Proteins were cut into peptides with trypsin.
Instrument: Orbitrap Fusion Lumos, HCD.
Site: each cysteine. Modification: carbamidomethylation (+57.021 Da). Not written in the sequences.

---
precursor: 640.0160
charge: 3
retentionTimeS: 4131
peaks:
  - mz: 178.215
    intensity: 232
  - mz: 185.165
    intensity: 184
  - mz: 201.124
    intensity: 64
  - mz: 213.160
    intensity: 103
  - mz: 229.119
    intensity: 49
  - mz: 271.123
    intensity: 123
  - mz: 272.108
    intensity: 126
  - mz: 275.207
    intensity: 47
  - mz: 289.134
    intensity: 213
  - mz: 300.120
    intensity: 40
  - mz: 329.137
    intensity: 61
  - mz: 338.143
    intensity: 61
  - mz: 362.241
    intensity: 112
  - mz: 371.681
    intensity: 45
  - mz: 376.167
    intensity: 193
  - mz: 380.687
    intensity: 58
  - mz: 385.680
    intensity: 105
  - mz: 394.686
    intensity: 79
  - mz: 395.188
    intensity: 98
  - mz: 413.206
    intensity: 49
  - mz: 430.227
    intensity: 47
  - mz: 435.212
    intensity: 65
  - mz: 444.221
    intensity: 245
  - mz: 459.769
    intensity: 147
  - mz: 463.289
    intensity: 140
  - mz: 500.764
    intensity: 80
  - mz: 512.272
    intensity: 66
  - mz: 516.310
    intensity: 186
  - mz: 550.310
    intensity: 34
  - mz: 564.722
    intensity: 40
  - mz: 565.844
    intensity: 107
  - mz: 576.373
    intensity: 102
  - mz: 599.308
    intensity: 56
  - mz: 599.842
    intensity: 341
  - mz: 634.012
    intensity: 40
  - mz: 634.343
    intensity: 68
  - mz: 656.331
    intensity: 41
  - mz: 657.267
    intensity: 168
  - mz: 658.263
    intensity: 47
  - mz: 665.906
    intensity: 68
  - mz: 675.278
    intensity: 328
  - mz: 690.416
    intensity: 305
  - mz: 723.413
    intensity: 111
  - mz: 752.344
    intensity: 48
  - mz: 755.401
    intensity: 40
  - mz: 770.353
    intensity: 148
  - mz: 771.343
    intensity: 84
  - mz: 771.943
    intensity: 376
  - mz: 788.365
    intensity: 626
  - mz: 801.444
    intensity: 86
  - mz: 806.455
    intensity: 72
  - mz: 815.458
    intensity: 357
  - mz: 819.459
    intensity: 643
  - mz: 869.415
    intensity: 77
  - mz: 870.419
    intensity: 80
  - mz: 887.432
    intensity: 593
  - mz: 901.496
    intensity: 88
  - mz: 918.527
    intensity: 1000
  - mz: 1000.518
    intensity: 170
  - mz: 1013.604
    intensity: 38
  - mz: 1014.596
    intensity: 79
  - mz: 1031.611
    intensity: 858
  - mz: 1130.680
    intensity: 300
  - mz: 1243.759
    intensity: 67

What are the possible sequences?
#1 CKSPN(deam)SIVIVENLTSKK, 95%

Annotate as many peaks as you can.
275.207  y2
362.241  y3
463.289  y4
576.373  y5
690.416  y6
819.459  y7
918.527  y8
459.769  y8++
1031.611  y9
516.310  y9++
1130.680  y10
565.844  y10++
1243.759  y11
665.906  y12++
723.413  y13++
771.943  y14++
815.458  y15++
289.134  b2
376.167  b3
675.278  b6
338.143  b6++
788.365  b7
394.686  b7++
887.432  b8
444.221  b8++
1000.518  b9
500.764  b9++
801.444  y7-H2O
901.496  y8-NH3
1013.604  y9-H2O
806.455  y15-H2O++
271.123  b2-H2O
272.108  b2-NH3
657.267  b6-H2O
329.137  b6-H2O++
770.353  b7-H2O
771.343  b7-NH3
385.680  b7-H2O++
869.415  b8-H2O
435.212  b8-H2O++
634.012  parent-H2O+++
634.343  parent-NH3+++
185.165  internal IV-CO
201.124  internal SI
213.160  internal IV
229.119  internal VE
300.120  internal SPN(deam)
413.206  internal PN(deam)SI
512.272  internal PN(deam)SIV
870.419  b8-H2O isotope

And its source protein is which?
Complement factor H (CFH, H9H3P6), residues 753 to 769; it is shared, with other genes numbering 1.